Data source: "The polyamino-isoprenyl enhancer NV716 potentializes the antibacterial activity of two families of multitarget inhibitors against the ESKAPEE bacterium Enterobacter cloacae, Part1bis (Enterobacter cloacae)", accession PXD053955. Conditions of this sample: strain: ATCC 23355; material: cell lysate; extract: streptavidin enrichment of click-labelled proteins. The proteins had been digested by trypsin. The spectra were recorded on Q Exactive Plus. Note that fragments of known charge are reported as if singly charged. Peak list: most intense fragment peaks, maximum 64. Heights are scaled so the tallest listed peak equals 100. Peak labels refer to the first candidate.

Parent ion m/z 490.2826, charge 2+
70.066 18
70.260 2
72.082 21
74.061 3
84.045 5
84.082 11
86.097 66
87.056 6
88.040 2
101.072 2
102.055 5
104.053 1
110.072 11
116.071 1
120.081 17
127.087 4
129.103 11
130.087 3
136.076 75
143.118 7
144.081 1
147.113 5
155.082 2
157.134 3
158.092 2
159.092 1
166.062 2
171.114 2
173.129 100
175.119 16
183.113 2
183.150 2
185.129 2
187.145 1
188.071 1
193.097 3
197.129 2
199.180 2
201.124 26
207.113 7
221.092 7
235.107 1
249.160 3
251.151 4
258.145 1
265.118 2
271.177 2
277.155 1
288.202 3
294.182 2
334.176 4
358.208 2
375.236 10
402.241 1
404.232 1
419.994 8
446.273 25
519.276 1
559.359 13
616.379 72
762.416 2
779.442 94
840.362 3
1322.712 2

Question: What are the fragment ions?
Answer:
  175.119 y1
  288.202 y2
  375.236 y3
  446.273 y4
  559.359 y5
  616.379 y6
  779.442 y7
  201.124 b2
  158.092 y1-NH3
  271.177 y2-NH3
  358.208 y3-NH3
  762.416 y7-NH3
  183.113 b2-H2O
  173.129 a2
  143.118 int. GL-CO
  157.134 int. LA-CO
  171.114 int. GL
  185.129 int. LA
  193.097 int. YG-CO
  221.092 int. YG
  249.160 int. LY-CO
  277.155 int. LY
  334.176 int. LYG
  86.097 imm(L/I)
  136.076 imm(Y)

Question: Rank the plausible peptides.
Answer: SLYGLASIR [99%]

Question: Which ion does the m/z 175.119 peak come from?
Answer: m/z 175.119 corresponds to y1, i.e. the last residue (R), charge 1+.

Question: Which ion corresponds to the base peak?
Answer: m/z 173.129 is due to a2, that is, the first 2 residues (SL), charge 1+, minus CO.